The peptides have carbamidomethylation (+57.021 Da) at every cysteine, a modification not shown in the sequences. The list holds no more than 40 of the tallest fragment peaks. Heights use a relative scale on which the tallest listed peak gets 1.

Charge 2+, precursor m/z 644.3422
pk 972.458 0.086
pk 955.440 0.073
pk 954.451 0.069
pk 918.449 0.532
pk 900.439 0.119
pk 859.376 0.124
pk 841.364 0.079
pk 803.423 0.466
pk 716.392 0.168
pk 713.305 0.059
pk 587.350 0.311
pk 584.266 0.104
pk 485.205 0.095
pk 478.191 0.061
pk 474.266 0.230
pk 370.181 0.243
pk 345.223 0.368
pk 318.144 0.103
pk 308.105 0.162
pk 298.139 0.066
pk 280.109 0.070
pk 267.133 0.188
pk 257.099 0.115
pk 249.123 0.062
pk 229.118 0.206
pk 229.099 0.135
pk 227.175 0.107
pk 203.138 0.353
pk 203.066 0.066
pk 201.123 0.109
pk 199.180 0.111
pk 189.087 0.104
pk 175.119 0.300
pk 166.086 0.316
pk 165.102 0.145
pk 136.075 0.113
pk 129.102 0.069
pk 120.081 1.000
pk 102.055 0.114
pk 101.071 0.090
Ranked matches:
#1 ETSGNLEQLLLA: 0.85
Mods: none; Molecular formula: C55H94N14O21; Calculated mass: 1286.6718 Da; Mass error: -1.5 ppm; Share of listed intensity explained: 16%; Cleavages seen: 3 of 11; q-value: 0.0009; Observed mass: 1286.670 Da
Assignments:
* 101.07 = immonium Q
* 102.06 = a1+
* 203.14 = y2+
* 584.27 = b6-H2O+
* 713.31 = b7-H2O+
* 841.36 = b8-H2O+
* 859.38 = b8+
* 954.45 = b9-H2O+
* 955.44 = b9-NH3+
* 972.46 = b9+

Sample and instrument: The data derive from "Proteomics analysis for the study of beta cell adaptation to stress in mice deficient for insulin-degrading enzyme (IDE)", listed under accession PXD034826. The sample was prepared from Mus musculus. The digest was prepared with trypsin. Which instrument? timsTOF. Peaks come from MaxQuant's processed lists, in which most multiply charged fragments are given as 1+.